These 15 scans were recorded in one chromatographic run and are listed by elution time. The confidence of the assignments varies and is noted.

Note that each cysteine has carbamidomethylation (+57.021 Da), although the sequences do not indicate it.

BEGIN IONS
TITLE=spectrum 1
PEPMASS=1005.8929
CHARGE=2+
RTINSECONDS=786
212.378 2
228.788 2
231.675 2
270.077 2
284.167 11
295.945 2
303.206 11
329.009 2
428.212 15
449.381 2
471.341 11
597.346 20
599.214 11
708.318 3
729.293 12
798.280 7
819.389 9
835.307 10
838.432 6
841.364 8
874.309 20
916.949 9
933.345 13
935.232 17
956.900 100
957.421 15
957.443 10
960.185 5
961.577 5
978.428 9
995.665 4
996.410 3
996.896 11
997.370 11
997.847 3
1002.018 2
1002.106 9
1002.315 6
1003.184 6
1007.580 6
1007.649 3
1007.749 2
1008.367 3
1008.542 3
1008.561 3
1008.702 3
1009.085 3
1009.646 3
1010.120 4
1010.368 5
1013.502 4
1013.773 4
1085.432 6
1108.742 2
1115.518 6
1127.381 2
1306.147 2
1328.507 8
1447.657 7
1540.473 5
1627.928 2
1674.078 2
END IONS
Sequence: SYESSEDCSEAAGS(+79.97)PARK
Certainty: probable
Intensity explained: 39% | Cleavages seen: 4 of 17
Marked peaks: y_12+ (1328.507), y_13++ (729.293), b_7+ (798.280), b_14+ (1540.473), y_6-H3PO4+ (597.346), y_8-H2O+ (819.389), y_11-H3PO4+ (1115.518), parent-H3PO4++ (956.900), parent-H2O++ (996.896), parent-NH3++ (997.370)

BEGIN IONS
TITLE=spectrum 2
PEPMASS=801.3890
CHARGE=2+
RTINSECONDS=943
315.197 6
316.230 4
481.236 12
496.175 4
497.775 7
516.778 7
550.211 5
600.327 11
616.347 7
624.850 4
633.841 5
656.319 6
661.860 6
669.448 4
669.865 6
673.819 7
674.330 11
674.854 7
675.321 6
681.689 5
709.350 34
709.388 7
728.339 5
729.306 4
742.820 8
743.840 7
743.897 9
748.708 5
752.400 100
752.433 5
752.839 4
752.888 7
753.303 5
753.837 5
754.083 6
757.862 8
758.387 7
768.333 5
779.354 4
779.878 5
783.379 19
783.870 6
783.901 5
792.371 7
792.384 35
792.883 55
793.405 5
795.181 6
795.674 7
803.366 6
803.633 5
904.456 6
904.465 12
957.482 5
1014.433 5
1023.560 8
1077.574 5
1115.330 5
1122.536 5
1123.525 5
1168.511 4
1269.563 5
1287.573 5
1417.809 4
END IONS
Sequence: SPAPGAPTRS(+79.97)PSTPAK
Certainty: likely
Other possibilities: SPAPGAPT(+79.97)RSPSTPAK [unlikely]
Marked peaks under the best match: y_3+ (315.197), y_6+ (600.327), y_13++ (673.819), y_14++ (709.350), y_15++ (757.862), b_6+ (481.236), b_13+ (1287.573), b_15++ (728.339), y_10-H3PO4+ (1023.560), y_13-H3PO4++ (624.850), b_10-H3PO4+ (904.465), b_12-H2O+ (1168.511), b_13-H2O+ (1269.563), parent-H3PO4++ (752.400), parent-H2O++ (792.384), parent-NH3++ (792.883)

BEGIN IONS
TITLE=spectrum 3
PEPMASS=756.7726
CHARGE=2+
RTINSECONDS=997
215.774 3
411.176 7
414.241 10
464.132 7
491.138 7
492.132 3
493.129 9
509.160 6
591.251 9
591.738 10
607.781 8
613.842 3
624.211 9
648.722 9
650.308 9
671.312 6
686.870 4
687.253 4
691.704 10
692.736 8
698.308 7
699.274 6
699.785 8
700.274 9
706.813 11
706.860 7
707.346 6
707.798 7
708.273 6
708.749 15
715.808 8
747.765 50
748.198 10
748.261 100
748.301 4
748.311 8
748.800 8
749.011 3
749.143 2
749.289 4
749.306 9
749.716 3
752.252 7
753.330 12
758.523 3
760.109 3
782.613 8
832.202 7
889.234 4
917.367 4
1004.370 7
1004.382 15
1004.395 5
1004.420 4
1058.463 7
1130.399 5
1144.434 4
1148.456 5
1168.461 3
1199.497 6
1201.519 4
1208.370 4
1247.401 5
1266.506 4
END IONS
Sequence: QHY(+79.97)PYGGPY(+79.97)DR
Certainty: possible
Other possibilities: QHY(+79.97)PY(+79.97)GGPYDR [unlikely]
Marked peaks under the best match: y_5+ (687.253), y_8+ (1004.382), y_9+ (1247.401), y_9++ (624.211), y_10++ (692.736), b_3+ (509.160), b_3-H2O+ (491.138), b_3-NH3+ (492.132), b_5-NH3+ (752.252), parent-H2O++ (747.765), parent-NH3++ (748.261)

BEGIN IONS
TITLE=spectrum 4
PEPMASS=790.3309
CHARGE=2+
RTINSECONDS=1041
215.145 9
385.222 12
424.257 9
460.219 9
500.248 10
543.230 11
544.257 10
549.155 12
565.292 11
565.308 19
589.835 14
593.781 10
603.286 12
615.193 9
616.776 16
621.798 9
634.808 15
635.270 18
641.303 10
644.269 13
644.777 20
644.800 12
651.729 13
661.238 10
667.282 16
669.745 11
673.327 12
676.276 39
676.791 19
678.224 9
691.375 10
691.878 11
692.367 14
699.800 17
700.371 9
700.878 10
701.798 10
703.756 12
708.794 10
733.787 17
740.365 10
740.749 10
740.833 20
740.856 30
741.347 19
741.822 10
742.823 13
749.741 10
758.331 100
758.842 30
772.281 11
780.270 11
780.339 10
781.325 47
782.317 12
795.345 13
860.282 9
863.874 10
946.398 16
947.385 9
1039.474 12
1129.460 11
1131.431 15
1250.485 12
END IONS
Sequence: IDTM(+15.99)GTY(+79.97)HGM(+15.99)TLK
Certainty: probable
Intensity explained: 31% | Cleavages seen: 5 of 12
Marked peaks: y_5+ (565.308), y_10+ (1250.485), y_11++ (676.276), y_12++ (733.787), b_6+ (635.270), y_9-H2O++ (543.230), b_7-H2O+ (860.282), b_11-H2O++ (651.729), parent-H3PO4++ (741.347), parent-CH4SO++ (758.331), parent-H2O++ (781.325)

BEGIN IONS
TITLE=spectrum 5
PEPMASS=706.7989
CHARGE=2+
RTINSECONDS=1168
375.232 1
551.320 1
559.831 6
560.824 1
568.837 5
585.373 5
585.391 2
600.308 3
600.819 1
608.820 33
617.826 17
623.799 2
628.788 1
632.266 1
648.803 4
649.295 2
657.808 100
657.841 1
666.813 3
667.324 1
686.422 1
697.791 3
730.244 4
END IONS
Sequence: QSGTRHTES(+79.97)SSR
Certainty: unlikely
Other possibilities: QSGTRHTESS(+79.97)SR [unlikely]; QSGTRHTESSS(+79.97)R [unlikely]; QSGTRHT(+79.97)ESSSR [unlikely]
Marked peaks under the best match: b_6+ (667.324), parent-H3PO4++ (657.808), parent-H2O++ (697.791)

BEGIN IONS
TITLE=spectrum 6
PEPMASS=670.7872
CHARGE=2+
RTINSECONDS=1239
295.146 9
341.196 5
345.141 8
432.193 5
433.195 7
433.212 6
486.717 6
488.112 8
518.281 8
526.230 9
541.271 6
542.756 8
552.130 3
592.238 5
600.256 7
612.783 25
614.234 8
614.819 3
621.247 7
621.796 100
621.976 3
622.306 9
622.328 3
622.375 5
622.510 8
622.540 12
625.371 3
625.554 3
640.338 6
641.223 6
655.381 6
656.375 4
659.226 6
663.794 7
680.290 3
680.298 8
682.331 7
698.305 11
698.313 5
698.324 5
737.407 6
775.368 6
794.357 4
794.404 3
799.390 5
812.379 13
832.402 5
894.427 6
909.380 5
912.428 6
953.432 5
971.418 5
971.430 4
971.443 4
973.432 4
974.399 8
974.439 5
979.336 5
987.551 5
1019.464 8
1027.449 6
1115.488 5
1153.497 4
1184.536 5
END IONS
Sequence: TGICIHETDS(+79.97)K
Certainty: probable
Intensity explained: 34% | Cleavages seen: 4 of 10
Marked peaks: y_5+ (659.226), y_7+ (909.380), b_4+ (432.193), b_6+ (682.331), b_8+ (912.428), b_9+ (1027.449), y_5-H2O+ (641.223), y_6-H3PO4+ (698.313), y_8-H3PO4+ (971.430), y_9-H3PO4++ (542.756), b_8-H2O+ (894.427), parent-H3PO4++ (621.796)

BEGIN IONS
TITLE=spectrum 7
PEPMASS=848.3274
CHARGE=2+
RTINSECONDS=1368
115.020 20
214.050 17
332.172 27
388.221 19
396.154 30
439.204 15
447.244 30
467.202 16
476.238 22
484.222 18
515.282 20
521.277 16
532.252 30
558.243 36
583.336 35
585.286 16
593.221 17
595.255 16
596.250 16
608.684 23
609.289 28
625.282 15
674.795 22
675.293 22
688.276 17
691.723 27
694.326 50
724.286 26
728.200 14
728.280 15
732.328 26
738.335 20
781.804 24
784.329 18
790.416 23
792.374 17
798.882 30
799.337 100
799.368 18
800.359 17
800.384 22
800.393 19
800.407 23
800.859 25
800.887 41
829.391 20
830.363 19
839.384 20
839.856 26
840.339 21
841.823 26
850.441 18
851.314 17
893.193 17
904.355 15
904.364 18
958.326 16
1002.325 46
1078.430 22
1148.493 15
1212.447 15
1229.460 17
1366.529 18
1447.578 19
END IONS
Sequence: TM(+15.99)FAQVES(+79.97)DDEEAK
Certainty: probable
Intensity explained: 29% | Cleavages seen: 6 of 13
Marked peaks: y_4+ (476.238), y_8+ (1002.325), y_10+ (1229.460), y_12+ (1447.578), y_12++ (724.286), b_3+ (396.154), b_4+ (467.202), b_5+ (595.255), b_6+ (694.326), y_6-H2O+ (688.276), y_8-H3PO4+ (904.355), y_10-NH3+ (1212.447), y_12-H3PO4++ (675.293), a_4+ (439.204), parent-H3PO4++ (799.337)

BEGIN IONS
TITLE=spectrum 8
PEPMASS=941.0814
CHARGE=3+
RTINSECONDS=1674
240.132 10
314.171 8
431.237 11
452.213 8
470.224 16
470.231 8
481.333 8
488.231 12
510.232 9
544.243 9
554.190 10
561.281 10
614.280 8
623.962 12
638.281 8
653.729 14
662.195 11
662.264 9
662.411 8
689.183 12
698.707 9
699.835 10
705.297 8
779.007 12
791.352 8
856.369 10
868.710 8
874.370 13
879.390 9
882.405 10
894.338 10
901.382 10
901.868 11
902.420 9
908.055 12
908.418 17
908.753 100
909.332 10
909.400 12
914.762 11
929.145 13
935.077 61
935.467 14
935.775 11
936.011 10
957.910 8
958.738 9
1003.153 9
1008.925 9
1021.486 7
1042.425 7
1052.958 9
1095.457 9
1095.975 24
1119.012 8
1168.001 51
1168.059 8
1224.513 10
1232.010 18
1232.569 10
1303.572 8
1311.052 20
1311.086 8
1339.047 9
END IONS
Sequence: VTGTEGSSSTLVDYTS(+79.97)TSSTGGS(+79.97)PVRK
Certainty: unlikely
Other possibilities: VTGTEGSSSTLVDYTSTSS(+79.97)TGGS(+79.97)PVRK [unlikely]; VTGTEGSSSTLVDYTSTS(+79.97)STGGS(+79.97)PVRK [unlikely]; VTGTEGSSSTLVDY(+79.97)TSTSSTGGS(+79.97)PVRK [unlikely]
Marked peaks under the best match: y_12++ (662.264), y_16++ (901.382), y_17++ (957.910), y_20++ (1095.457), y_23++ (1232.010), y_25++ (1311.052), y_25+++ (874.370), b_5+ (488.231), b_3-H2O+ (240.132), b_5-H2O+ (470.224), b_7-H2O+ (614.280), parent-H3PO4+++ (908.418), parent-H2O+++ (935.077)

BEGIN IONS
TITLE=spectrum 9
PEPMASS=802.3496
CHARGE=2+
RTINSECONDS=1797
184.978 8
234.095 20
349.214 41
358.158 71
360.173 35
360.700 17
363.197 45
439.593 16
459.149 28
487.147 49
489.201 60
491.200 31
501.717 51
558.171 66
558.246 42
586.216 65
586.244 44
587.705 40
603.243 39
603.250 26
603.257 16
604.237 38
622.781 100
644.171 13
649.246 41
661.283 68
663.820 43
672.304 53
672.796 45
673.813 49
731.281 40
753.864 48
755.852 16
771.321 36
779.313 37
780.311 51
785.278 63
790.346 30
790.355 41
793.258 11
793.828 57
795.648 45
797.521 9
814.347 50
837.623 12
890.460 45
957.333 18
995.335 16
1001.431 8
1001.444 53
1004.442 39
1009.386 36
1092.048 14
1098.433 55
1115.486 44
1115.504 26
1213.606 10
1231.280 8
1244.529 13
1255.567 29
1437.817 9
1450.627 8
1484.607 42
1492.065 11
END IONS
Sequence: MEVENPNY(+79.97)ALTSR
Certainty: confident
Intensity explained: 27% | Cleavages seen: 6 of 12
Marked peaks: y_3+ (363.197), y_6+ (790.346), y_8+ (1001.444), y_9+ (1115.486), y_9++ (558.246), y_10+ (1244.529), y_11++ (672.304), b_4+ (489.201), b_5+ (603.243), b_7+ (814.347), b_5-NH3+ (586.216), parent-NH3++ (793.828), int(EVE) (358.158)

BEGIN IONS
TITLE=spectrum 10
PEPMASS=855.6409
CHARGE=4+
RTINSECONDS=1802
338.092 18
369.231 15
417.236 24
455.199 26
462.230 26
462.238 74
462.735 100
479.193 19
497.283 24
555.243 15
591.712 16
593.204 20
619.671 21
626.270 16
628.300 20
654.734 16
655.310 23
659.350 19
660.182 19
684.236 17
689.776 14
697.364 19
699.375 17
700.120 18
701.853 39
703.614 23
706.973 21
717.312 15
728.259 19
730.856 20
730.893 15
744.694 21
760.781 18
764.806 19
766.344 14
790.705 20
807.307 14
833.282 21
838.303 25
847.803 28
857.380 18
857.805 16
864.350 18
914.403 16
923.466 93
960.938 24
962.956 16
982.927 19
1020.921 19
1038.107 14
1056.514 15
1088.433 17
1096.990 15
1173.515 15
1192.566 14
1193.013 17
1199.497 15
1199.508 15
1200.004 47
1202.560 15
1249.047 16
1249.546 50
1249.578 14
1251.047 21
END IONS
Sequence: GTEPS(+79.97)PGGTPQPSRPVS(+79.97)PAGPPEGVPEEAQPPR
Certainty: unlikely
Other possibilities: GTEPSPGGT(+79.97)PQPSRPVS(+79.97)PAGPPEGVPEEAQPPR [unlikely]; GTEPS(+79.97)PGGTPQPS(+79.97)RPVSPAGPPEGVPEEAQPPR [unlikely]
Marked peaks under the best match: y_3+ (369.231), y_4+ (497.283), y_6+ (697.364), y_8+ (923.466), y_8++ (462.230), y_13++ (701.853), b_24++ (1199.508), b_25++ (1249.047), b_9-H3PO4+ (766.344)

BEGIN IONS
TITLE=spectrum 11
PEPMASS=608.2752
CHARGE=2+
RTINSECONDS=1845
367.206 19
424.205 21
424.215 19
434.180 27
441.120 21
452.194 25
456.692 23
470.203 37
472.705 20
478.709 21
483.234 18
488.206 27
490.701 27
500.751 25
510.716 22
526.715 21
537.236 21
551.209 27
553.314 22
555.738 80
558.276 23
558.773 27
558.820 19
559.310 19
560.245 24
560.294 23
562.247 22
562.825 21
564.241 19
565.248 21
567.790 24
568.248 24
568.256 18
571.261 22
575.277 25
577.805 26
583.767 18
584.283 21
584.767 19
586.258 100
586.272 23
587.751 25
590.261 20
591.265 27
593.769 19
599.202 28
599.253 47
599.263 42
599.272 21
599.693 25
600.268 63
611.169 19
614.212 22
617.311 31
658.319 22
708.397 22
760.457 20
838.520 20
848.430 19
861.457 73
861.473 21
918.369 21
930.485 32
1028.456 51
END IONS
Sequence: IY(+79.97)LEPPTM(+15.99)R
Certainty: probable
Intensity explained: 9% | Cleavages seen: 2 of 8
Marked peaks: y_5+ (617.311), b_3+ (470.203), b_4+ (599.253), b_3-H2O+ (452.194), parent-H2O++ (599.272)

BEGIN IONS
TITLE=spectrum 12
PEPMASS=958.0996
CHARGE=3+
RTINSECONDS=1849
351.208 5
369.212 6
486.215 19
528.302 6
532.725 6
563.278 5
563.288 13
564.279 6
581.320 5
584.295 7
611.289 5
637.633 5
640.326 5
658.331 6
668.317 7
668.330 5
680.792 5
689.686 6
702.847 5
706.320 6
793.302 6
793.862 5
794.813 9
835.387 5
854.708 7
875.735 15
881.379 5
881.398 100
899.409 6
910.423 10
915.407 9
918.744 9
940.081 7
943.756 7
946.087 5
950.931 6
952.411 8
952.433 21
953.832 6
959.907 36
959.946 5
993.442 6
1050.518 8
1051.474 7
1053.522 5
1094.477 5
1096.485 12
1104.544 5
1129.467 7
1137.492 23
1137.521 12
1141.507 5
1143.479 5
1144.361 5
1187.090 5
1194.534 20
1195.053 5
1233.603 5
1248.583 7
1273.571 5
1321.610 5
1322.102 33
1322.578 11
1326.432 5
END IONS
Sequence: ETPGTLSSDTNDSGVELGEESRSS(+79.97)PLK
Certainty: possible
Other possibilities: ETPGTLSSDTNDSGVELGEESRS(+79.97)SPLK [unlikely]; ETPGTLSSDTNDSGVELGEES(+79.97)RSSPLK [unlikely]
Marked peaks under the best match: y_5+ (611.289), y_12++ (706.320), y_21++ (1137.492), y_25++ (1321.610), y_25+++ (881.398), b_5+ (486.215), y_9-H2O+ (1094.477), b_7-H2O+ (668.330), parent-NH3+++ (952.411)

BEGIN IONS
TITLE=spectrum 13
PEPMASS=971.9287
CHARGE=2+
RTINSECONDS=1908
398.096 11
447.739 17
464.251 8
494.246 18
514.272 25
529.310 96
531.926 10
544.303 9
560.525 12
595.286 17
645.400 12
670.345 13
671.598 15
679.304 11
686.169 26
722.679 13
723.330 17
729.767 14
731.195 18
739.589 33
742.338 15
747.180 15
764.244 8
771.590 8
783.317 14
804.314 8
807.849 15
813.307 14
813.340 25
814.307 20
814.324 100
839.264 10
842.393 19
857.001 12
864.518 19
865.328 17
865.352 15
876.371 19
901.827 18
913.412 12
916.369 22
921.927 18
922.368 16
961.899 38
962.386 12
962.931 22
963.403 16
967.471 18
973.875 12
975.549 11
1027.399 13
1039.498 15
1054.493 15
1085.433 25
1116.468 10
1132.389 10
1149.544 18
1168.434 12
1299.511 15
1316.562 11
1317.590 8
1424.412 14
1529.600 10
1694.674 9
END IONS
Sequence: VEGNNLS(+79.97)QYVDDPVTGR
Certainty: likely
Other possibilities: VEGNNLSQY(+79.97)VDDPVTGR [unlikely]
Marked peaks under the best match: y_5+ (529.310), y_10+ (1149.544), y_11+ (1316.562), b_8+ (922.368), b_9+ (1085.433), b_11+ (1299.511), y_7-NH3+ (742.338), b_15-NH3+ (1694.674), parent-H2O++ (962.931), parent-NH3++ (963.403)

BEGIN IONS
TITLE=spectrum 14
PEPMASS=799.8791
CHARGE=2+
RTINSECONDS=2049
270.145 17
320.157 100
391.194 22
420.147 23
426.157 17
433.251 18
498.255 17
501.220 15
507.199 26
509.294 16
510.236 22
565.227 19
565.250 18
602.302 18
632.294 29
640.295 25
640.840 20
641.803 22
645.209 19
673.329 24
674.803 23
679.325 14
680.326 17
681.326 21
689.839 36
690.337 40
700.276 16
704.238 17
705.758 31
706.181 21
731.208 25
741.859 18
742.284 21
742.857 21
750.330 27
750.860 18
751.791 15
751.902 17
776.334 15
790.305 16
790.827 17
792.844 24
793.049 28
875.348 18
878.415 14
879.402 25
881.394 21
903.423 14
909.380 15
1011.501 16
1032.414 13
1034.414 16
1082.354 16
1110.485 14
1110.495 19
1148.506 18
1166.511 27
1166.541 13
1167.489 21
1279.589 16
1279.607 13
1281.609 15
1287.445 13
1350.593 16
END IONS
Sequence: GYVLGETSNLPS(+79.97)PGK
Certainty: probable
Intensity explained: 28% | Cleavages seen: 4 of 14
Marked peaks: y_8+ (879.402), y_11+ (1166.511), y_12+ (1279.589), y_12++ (640.295), y_13++ (689.839), b_3+ (320.157), b_4+ (433.251), y_10-H3PO4+ (1011.501), y_11-H2O+ (1148.506), y_13-H3PO4++ (640.840), y_13-NH3++ (681.326), b_9-H2O+ (903.423), y_13++ isotope (690.337)

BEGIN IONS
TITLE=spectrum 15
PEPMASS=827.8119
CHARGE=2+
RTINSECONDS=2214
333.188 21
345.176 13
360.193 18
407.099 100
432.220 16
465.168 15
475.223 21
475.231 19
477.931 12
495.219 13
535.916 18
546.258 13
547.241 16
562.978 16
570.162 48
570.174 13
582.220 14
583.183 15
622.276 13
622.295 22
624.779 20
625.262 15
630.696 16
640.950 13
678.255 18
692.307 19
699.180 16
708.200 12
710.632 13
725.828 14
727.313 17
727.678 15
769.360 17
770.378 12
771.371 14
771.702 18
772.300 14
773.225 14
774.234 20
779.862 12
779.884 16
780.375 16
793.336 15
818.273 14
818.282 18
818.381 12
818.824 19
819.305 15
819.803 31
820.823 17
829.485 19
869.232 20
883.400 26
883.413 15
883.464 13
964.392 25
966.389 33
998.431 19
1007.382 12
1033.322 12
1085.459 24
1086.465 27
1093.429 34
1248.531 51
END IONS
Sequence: YY(+79.97)YSDNFFDGQR
Certainty: possible
Other possibilities: Y(+79.97)YYSDNFFDGQR [possible]
Marked peaks under the best match: y_3+ (360.193), y_4+ (475.223), y_5+ (622.295), y_6+ (769.360), y_7+ (883.400), y_8+ (998.431), y_9+ (1085.459), y_10+ (1248.531), y_10++ (624.779), b_2+ (407.099), b_3+ (570.162), b_7+ (1033.322), b_6-NH3+ (869.232), parent-NH3++ (819.305), y_9+ isotope (1086.465)

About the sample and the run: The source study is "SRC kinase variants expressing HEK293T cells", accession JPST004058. The sample originates from Homo sapiens. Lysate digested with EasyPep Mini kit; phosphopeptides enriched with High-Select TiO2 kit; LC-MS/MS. Experimental condition: strain: HEK293T; material: cell lysate; extract: TiO2 phosphopeptide enrichment. Digested with trypsin.